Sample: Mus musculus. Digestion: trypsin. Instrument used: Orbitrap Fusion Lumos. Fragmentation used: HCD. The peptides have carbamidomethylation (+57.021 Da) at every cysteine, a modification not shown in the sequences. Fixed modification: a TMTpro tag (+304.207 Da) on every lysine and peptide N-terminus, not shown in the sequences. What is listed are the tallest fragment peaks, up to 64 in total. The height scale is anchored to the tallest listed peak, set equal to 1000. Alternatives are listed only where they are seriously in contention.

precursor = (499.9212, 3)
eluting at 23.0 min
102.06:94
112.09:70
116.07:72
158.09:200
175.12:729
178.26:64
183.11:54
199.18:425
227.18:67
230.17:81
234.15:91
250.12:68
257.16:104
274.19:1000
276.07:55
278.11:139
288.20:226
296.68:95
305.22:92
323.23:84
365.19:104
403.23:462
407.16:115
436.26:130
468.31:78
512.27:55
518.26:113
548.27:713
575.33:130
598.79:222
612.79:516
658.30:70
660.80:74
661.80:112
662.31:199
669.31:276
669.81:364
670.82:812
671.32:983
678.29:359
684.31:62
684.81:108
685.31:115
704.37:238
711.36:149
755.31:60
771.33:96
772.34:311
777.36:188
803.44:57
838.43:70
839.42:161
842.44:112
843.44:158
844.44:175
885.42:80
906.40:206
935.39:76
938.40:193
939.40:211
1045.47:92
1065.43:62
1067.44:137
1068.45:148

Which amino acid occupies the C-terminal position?
R (arginine).

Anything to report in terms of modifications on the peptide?
Nope.

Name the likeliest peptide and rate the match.
MREVCDEVR
Conf.: high

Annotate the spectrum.
y2 274.19; y1 175.12; b6++ 548.27; b7++ 612.79; y3 403.23; y5 678.29; b3-NH3 704.37; y7 906.40; y1-NH3 158.09; y6 777.36; b2-NH3 575.33; b1 436.26; y4 518.26; y2-NH3 257.16; b2++ 296.68; immonium E 102.06; y8-NH3 1045.47; cleaved tag 305.22; immonium R-NH3 112.09; b4-NH3 803.44; CD internal 276.07

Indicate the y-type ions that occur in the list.
y1, y2, y3, y4, y5, y6 and y7.